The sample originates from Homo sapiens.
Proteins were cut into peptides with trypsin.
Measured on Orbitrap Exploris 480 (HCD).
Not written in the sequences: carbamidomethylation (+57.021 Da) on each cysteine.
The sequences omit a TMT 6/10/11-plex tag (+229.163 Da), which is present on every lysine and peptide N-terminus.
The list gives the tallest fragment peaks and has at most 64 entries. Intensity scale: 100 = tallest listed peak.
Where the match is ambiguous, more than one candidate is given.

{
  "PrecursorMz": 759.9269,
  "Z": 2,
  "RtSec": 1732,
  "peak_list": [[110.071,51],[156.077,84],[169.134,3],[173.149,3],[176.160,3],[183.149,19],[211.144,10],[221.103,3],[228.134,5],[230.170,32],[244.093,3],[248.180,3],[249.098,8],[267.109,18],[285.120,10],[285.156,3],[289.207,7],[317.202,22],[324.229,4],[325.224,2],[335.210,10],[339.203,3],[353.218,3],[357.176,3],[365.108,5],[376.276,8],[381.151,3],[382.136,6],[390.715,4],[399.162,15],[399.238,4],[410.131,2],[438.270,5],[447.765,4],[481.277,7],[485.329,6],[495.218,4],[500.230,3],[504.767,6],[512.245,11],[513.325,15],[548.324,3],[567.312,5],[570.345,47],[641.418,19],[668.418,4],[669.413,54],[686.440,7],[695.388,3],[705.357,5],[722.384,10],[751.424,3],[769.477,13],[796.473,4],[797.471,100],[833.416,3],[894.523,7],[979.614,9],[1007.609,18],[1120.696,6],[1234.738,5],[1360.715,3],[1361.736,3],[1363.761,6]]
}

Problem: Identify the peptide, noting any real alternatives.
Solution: SPVGVQPILNEH (almost certain)

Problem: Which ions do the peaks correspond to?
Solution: 110.07 is H immonium; 156.08 is y1; 183.15 is int PI-CO; 211.14 is int PI; 228.13 is int VQ; 230.17 is cleaved tag; 244.09 is int NE; 267.11 is y2-H2O; 285.12 is y2; 285.16 is int GVQ; 289.21 is a1; 317.20 is b1; 324.23 is int PIL; 339.20 is int QPI; 353.22 is int PVGV; 357.18 is int LNE; 381.15 is y3-H2O; 382.14 is y3-NH3; 399.16 is y3; 438.27 is int VQPI; 481.28 is int PVGVQ; 485.33 is a3; 495.22 is y4-NH3; 512.25 is y4; 513.33 is b3; 567.31 is int PILNE; 570.35 is b4; 641.42 is a5; 669.41 is b5; 705.36 is y6-NH3; 722.38 is y6; 769.48 is a6; 797.47 is b6; 833.42 is y7-NH3; 894.52 is b7; 979.61 is a8; 1007.61 is b8; 1120.70 is b9; 1234.74 is b10

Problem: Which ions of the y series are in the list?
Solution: y1, y2, y3, y4 and y6.